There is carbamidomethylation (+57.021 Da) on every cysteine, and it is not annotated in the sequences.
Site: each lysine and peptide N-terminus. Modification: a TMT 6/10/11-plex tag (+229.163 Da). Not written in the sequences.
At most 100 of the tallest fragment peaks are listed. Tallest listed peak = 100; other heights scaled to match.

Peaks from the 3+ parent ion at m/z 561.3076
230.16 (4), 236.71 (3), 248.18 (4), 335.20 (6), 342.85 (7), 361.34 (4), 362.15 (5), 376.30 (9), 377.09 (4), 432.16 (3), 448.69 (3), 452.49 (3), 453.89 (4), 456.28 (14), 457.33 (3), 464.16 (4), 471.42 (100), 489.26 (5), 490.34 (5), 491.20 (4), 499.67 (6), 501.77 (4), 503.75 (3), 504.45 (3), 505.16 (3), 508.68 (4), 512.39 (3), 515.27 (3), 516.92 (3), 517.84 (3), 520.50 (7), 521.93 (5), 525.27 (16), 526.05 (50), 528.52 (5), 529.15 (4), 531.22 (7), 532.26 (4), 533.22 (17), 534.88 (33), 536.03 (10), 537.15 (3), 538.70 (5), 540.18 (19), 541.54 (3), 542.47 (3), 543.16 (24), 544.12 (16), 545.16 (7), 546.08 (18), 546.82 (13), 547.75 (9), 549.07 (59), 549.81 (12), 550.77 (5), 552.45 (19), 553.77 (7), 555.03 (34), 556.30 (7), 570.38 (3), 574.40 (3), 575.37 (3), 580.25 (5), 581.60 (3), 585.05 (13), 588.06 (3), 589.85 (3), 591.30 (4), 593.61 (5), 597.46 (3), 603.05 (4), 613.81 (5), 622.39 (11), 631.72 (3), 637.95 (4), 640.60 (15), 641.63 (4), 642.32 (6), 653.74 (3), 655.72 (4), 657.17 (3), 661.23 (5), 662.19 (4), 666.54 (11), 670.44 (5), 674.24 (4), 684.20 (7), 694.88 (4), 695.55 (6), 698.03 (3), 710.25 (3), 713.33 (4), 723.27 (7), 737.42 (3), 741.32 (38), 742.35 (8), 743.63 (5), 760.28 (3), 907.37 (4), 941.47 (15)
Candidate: LLPSTPCVLHCR
ID confidence: 0.99
Also possible: nothing close
Modified residues: only the fixed ones | Chemical formula: C70[13C]4H125N20[15N]O19S2 | Calculated monoisotopic mass: 1680.9007 Da | Precursor error: +0.2 ppm | Bond coverage: 5 of 11 | Measured neutral mass: 1680.901 Da | Order not shown by the fragments: L1-L2, P3-S4, P6-V8, L9-H10, C11-R12
Marked peaks: 335.20: y2; 456.28: b2; 457.33: b2 isotope; 471.42: y7++; 525.27: a3; 540.18: b8-H2O++; 549.07: b8++; 585.05: y4; 622.39: b4-H2O; 640.60: b4; 641.63: b4 isotope; 741.32: b5; 742.35: b5 isotope; 941.47: y7

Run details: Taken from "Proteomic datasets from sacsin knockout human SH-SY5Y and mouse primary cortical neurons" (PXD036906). Sample origin: Mus musculus. Digestion enzyme: trypsin. Fragmented using CID. Fragment tolerance: 0.5 m/z.